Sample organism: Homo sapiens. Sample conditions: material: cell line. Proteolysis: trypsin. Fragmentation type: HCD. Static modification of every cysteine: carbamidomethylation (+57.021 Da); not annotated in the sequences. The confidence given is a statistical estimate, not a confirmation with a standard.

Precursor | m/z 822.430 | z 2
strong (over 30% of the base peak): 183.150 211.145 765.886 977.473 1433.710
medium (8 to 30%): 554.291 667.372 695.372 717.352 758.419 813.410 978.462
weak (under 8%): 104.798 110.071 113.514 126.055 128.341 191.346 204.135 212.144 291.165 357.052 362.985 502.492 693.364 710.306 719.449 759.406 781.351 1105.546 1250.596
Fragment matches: y2 +GK 204.14 | y3 +S 291.17 | y7 710.31 | y8 +A 781.35 | y10 +PV 977.47 | y11 +K 1105.55 | y15 1433.71 | y15++ 717.35 | y16++ +P 765.89 | b2 +LP 211.15 | b7 667.37 | a2 183.15 | p-H2O++ 813.41 | int. PPSGSK 554.29
Putative IDs:
#1 LPPSGSKPVAASTCSGK, 99%
PTMs: only the fixed ones
Elemental formula: C69H118N20O24S
Monoisotopic mass: 1642.8349 Da
Explained intensity: 79%
Cleavages seen: 8 of 16
Protein match: Protein regulator of cytokinesis 1 (PRC1, O43663)
Position in protein: 518-534
Species: Homo sapiens
Residues whose order the peaks leave open: P3-S6, P8-V9, A11-C14, G16-K17